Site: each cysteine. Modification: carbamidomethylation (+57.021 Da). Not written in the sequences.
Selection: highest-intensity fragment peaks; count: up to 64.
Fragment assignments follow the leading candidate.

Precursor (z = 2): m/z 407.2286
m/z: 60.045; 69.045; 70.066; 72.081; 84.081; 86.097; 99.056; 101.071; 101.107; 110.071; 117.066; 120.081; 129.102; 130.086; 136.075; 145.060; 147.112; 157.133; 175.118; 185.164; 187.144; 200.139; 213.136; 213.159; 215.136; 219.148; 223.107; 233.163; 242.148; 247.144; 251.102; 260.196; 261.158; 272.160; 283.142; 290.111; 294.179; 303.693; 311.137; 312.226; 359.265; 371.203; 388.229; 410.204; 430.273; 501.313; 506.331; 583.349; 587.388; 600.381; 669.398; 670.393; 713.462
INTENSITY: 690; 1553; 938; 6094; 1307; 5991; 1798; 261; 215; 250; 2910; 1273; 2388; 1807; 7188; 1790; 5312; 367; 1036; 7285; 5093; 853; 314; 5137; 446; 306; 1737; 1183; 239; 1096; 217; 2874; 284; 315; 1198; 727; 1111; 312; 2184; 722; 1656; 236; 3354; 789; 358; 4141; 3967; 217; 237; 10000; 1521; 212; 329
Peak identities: 147.11 y1, 260.20 y2, 359.27 y3, 506.33 y4, 669.40 y5, 145.06 b2, 129.10 y1-H2O, 130.09 y1-NH3, 290.11 b3-H2O, 117.07 a2, 185.16 int(VI-CO), 213.16 int(VI), 219.15 int(FV-CO), 223.11 int(SY-CO), 247.14 int(FV), 251.10 int(SY), 283.14 int(YF-CO), 311.14 int(YF), 410.20 int(YFV), 60.05 imm S, 72.08 imm V, 84.08 imm K-NH3, 86.10 imm L/I, 101.11 imm K, 120.08 imm F, 136.08 imm Y
Rank 1: GSYFVIK
Confidence: confident, 99%
Close rivals: none close
Mods: none
Formula: C40H60N8O10
Mass error: -0.7 ppm
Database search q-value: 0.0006
Protein: Phage tail protein (RAM_35945, A0A9R0P3N5)
Residues: 144-150
Organism: Amycolatopsis mediterranei

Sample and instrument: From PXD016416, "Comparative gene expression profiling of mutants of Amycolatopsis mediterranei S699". The sample was obtained from Amycolatopsis mediterranei S699. Sample details: material: cells. Digested with trypsin. Measurements were performed with Q Exactive as the instrument.